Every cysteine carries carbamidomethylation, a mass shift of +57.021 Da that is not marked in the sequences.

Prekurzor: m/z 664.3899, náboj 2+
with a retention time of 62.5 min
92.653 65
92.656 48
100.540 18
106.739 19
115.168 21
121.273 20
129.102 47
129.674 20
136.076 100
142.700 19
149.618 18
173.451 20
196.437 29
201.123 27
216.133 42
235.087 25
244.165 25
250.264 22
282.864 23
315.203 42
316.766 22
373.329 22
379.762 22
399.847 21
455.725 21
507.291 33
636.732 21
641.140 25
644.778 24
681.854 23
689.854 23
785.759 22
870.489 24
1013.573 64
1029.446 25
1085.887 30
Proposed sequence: SKVPGFVNAIAPK
How sure: high
Also possible: -
Formula: C62H102N16O16
Theoretical neutral mass: 1326.7660 Da
Matched intensity: 24%
Backbone bonds with an ion: 4 of 12
Protein match: Phosphatidylinositol transfer protein alpha isoform (PITPNA, A0A671Y4W1)
Location: 71-83
Species: Sparus aurata
Observed mass: 1326.765 Da
Fragment annotation:
92.653 65 = ?
92.656 48 = ?
100.540 18 = ?
106.739 19 = ?
115.168 21 = ?
121.273 20 = ?
129.102 47 = y1-H2O
129.674 20 = ?
136.076 100 = ?
142.700 19 = ?
149.618 18 = ?
173.451 20 = ?
196.437 29 = ?
201.123 27 = ?
216.133 42 = b2
235.087 25 = ?
244.165 25 = y2
250.264 22 = ?
282.864 23 = ?
315.203 42 = b3
316.766 22 = ?
373.329 22 = ?
379.762 22 = ?
399.847 21 = ?
455.725 21 = ?
507.291 33 = b10²⁺
636.732 21 = ?
641.140 25 = ?
644.778 24 = ?
681.854 23 = ?
689.854 23 = ?
785.759 22 = ?
870.489 24 = ?
1013.573 64 = b10
1029.446 25 = ?
1085.887 30 = ?

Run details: The analysed material came from Sparus aurata. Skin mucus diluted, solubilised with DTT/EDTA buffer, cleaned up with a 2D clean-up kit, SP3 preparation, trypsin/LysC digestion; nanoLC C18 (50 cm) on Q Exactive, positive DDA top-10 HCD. Experimental condition: material: skin mucus; treatment: hypoxia. The digestion used trypsin. Mass spectrometer: Q Exactive.